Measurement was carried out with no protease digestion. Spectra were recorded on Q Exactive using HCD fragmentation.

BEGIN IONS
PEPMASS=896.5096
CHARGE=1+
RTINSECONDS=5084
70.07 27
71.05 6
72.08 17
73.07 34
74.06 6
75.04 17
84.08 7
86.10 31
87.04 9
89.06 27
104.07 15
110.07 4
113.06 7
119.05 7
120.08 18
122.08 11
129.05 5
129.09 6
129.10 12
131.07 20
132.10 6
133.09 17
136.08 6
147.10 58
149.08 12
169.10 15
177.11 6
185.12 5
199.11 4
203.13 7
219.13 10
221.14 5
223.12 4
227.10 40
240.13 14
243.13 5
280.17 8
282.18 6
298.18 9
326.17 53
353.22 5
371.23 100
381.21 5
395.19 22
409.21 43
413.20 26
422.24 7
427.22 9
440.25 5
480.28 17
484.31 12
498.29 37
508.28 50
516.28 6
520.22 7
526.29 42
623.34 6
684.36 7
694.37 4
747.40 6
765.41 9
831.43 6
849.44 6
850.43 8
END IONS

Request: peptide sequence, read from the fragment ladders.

The neutral mass is 895.502 Da for the 1+ precursor at m/z 896.5096.

y series, reading in from the C-terminus, initial value water plus a proton (19.018):
y1 132.10: +113.08 = L/I
y 371.23: +239.13 = an unread stretch
y 484.31: +113.08 = L/I
Remainder from the last y ion to MH+: 412.20 = an unread stretch

b series | from N-terminus | start H+ (1.007):
b2 227.10: +226.09 = a gap that could be E + P
b3 326.17: +99.07 = V
b4 413.20: +87.03 = S
b5 526.29: +113.09 = L/I
b6 623.34: +97.05 = P
b7 694.37: +71.03 = A
b8 765.41: +71.04 = A
The whole peptide (MH+ - H2O) lies 113.09 above the last b ion, matching L/I

These steps get as far as (226.09 Da)VSLPAAL, leaving the gaps open. Any L could be I.

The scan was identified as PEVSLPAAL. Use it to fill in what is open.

- PE: calculated 226.095, observed 226.09
Total: 895.501 Da calculated, 895.502 Da from the precursor.

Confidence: 0.99
Assigned peaks: 70.07 [immonium P], 72.08 [immonium V], 86.10 [immonium L/I], 132.10 [y1], 169.10 [internal PA], 199.11 [a2], 227.10 [b2], 240.13 [internal PAA], 282.18 [internal LPA], 298.18 [a3], 326.17 [b3], 353.22 [y4-H2O], 371.23 [y4], 395.19 [b4-H2O], 413.20 [b4], 484.31 [y5], 498.29 [a5], 508.28 [b5-H2O], 526.29 [b5], 623.34 [b6], 694.37 [b7], 747.40 [b8-H2O], 765.41 [b8]